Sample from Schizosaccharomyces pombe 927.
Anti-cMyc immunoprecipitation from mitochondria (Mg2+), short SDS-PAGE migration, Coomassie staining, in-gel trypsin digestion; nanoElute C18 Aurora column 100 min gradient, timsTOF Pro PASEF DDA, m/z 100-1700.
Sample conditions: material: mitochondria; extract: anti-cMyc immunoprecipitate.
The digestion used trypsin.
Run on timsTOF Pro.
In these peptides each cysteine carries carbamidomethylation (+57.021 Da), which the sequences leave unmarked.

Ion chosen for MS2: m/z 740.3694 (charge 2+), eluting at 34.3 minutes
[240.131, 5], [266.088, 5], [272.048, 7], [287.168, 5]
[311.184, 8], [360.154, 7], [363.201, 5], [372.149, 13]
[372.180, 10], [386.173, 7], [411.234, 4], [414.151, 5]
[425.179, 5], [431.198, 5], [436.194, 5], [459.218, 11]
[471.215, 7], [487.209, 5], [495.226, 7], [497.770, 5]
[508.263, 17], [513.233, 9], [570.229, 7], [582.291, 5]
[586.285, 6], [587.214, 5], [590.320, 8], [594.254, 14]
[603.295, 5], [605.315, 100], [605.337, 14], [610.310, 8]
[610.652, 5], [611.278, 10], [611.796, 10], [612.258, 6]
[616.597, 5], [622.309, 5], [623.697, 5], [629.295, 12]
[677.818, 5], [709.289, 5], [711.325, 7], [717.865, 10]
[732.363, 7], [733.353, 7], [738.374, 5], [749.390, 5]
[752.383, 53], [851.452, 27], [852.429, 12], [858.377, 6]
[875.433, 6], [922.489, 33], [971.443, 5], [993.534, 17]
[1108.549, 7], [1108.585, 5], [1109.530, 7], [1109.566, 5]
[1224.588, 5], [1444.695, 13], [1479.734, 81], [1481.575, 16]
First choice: GTVNDAAVFPHHSK (firm, 99%)
Mods: none; Molecular formula: C65H98N20O20; Precursor error: -1.6 ppm; Backbone bonds with an ion: 9 of 13; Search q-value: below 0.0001; Source protein: Succinate dehydrogenase [ubiquinone] cytochrome b small subunit, mitochondrial (sdh4, Q9P7X0); Protein positions: 41-54; Precursor neutral mass: 1478.724 Da; Residues whose order the peaks leave open: G1-V3, H12-K14
Labelled peaks: 240.131: b(3)-H2O, 372.149: internal-NDAA, 372.180: internal-PHH, 459.218: a(5), 487.209: b(5), 508.263: y(4), 603.295: y(11)-NH3²⁺, 605.315: y(5), 611.278: b(7)-H2O, 611.796: y(11)²⁺, 612.258: b(7)-NH3, 629.295: b(7), 711.325: b(8)-NH3, 752.383: y(6), 851.452: y(7), 875.433: b(9), 922.489: y(8), 993.534: y(9), 1108.549: y(10), 1109.530: b(11), 1479.734: prec